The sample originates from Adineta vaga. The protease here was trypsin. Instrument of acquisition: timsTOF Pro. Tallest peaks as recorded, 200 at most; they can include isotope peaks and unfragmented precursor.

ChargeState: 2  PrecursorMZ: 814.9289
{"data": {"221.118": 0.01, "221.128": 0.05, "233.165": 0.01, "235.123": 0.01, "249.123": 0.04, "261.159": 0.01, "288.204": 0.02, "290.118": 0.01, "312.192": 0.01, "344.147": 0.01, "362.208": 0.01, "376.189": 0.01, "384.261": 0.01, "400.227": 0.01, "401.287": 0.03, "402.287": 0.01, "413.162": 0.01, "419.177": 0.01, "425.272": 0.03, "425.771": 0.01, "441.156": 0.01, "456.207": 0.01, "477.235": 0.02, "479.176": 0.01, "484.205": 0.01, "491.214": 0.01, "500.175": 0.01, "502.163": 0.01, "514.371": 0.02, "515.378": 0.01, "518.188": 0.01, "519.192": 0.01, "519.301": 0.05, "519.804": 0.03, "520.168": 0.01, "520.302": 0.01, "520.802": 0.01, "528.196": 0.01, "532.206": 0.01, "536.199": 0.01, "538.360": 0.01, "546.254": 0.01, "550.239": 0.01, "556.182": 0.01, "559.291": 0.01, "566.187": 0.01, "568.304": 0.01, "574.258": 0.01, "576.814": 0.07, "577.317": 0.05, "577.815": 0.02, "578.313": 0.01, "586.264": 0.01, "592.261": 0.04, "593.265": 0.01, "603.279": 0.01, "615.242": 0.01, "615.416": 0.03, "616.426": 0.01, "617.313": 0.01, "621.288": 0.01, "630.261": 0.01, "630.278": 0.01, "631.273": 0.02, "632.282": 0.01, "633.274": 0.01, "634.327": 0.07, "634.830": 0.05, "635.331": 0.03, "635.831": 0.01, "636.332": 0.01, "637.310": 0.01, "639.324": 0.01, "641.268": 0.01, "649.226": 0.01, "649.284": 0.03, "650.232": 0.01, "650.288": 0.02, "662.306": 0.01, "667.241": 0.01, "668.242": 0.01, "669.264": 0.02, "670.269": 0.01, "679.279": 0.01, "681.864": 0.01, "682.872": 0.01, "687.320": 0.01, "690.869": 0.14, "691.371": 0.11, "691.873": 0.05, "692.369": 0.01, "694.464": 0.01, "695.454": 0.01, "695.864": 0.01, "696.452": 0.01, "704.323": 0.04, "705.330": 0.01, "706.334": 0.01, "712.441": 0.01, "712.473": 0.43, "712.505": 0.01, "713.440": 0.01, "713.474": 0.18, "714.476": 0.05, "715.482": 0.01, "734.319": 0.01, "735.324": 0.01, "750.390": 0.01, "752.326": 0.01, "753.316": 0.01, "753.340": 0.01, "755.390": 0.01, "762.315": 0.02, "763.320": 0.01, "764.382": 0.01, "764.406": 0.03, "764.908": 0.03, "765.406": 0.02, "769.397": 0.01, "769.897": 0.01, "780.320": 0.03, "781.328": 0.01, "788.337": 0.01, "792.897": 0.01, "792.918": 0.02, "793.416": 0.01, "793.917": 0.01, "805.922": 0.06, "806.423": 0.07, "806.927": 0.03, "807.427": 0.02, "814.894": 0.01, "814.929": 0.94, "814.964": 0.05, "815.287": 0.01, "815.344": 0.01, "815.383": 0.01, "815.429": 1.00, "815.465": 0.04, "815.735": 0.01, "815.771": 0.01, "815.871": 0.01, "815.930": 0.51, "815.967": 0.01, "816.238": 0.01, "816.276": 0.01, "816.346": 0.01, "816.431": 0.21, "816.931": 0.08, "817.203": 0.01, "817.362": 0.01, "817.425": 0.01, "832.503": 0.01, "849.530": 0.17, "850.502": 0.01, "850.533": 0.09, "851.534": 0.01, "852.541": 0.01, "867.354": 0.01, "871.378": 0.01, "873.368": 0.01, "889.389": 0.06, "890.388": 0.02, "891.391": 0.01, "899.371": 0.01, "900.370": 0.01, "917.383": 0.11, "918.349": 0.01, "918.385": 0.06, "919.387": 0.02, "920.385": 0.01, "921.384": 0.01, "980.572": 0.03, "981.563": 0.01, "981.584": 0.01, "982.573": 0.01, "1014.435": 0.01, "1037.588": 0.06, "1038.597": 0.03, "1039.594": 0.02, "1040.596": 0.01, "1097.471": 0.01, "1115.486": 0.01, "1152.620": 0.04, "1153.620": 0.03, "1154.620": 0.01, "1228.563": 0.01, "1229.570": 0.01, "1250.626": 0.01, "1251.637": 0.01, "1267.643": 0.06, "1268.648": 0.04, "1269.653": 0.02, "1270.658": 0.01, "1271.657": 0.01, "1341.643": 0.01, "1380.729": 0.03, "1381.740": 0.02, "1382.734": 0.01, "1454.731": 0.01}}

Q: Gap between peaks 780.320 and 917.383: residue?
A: The match is histidine (H): gap 137.063, residue mass 137.059.

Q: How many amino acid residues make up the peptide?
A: Length: 14 residues.

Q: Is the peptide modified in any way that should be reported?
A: No modifications to list.

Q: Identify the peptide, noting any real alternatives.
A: TFVEDGMHPTIIIR 0.99

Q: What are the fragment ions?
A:
ion	m/z
a2	221.128
b2	249.123
y2	288.204
internal PTI	312.192
internal VED	344.147
internal FVE	376.189
y3-NH3	384.261
y3	401.287
y3 13C	402.287
y7(2+)	425.272
y7(2+) 13C	425.771
internal DGMH	441.156
b4	477.235
internal FVED	491.214
y4	514.371
y4 13C	515.378
y9(2+)	519.301
y9(2+) 13C	519.804
y9(2+) 13C2	520.302
internal PTIII	538.360
y10-NH3(2+)	568.304
y10(2+)	576.814
y10(2+) 13C	577.317
y10(2+) 13C2	577.815
y10(2+) 13C3	578.313
b5	592.261
b5 13C	593.265
y5	615.416
a6	621.288
b6-H2O	631.273
b6-H2O 13C	632.282
b6	649.284
b6 13C	650.288
y12-H2O(2+)	681.864
y12(2+)	690.869
y12(2+) 13C	691.371
y12(2+) 13C2	691.873
y12(2+) 13C3	692.369
y6-H2O	694.464
y6	712.473
y6 13C	713.474
y6 13C2	714.476
y6 13C3	715.482
a7	752.326
b7-H2O	762.315
b7-H2O 13C	763.320
y13(2+)	764.406
y13(2+) 13C	764.908
y13(2+) 13C2	765.406
b7	780.320
b7 13C	781.328
precursor-H2O(2+)	805.922
precursor-H2O(2+) 13C	806.423
precursor-H2O(2+) 13C2	806.927
precursor-H2O(2+) 13C3	807.427
precursor(2+)	814.929
y7-NH3	832.503
y7	849.530
y7 13C	850.533
y7 13C2	851.534
y7 13C3	852.541
a8	889.389
a8 13C	890.388
a8 13C2	891.391
b8-H2O	899.371
b8-H2O 13C	900.370
b8	917.383
b8 13C	918.385
b8 13C2	919.387
b8 13C3	920.385
y8	980.572
y8 13C	981.584
b9	1014.435
y9	1037.588
y9 13C	1038.597
y9 13C2	1039.594
y9 13C3	1040.596
b10-H2O	1097.471
b10	1115.486
y10	1152.620
y10 13C	1153.620
y10 13C2	1154.620
b11	1228.563
b11 13C	1229.570
b12	1341.643
y12	1380.729
y12 13C	1381.740
y12 13C2	1382.734
b13	1454.731

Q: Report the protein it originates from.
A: T-complex protein 1 subunit eta (EDS130_LOCUS17180, A0A814K0Z8, Adineta ricciae), residues 503 to 516.

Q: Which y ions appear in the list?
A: y2, y3, y4, y5, y6, y7, y8, y9, y10, y12 and y13.

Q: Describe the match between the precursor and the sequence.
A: Against the calculated m/z of 814.9269, the error is +2.5 ppm.